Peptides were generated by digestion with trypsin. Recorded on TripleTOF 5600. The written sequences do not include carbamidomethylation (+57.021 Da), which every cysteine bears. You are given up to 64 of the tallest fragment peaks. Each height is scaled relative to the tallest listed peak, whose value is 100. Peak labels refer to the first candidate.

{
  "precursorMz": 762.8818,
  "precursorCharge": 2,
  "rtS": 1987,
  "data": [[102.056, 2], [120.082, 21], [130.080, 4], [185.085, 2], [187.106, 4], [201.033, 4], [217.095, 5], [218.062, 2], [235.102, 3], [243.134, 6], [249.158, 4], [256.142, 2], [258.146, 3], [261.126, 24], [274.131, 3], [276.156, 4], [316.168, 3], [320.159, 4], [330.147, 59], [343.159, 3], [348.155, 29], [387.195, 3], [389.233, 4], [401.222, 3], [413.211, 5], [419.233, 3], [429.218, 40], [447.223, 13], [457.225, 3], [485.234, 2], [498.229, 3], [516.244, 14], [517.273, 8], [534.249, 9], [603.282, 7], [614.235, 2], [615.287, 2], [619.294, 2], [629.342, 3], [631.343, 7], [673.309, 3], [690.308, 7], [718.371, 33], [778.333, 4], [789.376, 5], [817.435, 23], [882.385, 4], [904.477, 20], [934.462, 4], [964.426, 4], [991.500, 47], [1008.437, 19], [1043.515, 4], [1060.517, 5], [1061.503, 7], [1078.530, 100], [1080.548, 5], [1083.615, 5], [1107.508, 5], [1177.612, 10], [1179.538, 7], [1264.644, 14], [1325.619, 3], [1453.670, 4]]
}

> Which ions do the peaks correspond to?
y2 (276.156), y3 (389.233), y5 (631.343), y6 (718.371), y7 (817.435), y8 (904.477), y9 (991.500), y10 (1078.530), y11 (1177.612), y12 (1264.644), b2 (261.126), b3 (348.155), b4 (447.223), b5 (534.249), y2-H2O (258.146), y10-H2O (1060.517), y10-NH3 (1061.503), b3-H2O (330.147), b4-H2O (429.218), b5-H2O (516.244), b6-H2O (603.282), b7-H2O (690.308), b8-H2O (789.376), a3 (320.159), internal-SV (187.106), internal-LE (243.134), internal-NQLE (485.234), E immonium (102.056), F immonium (120.082)

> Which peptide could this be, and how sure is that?
[+42.0106]-AFSVSSSVSNQLEK
Certainty: 99%
Lower-ranked matches: n/a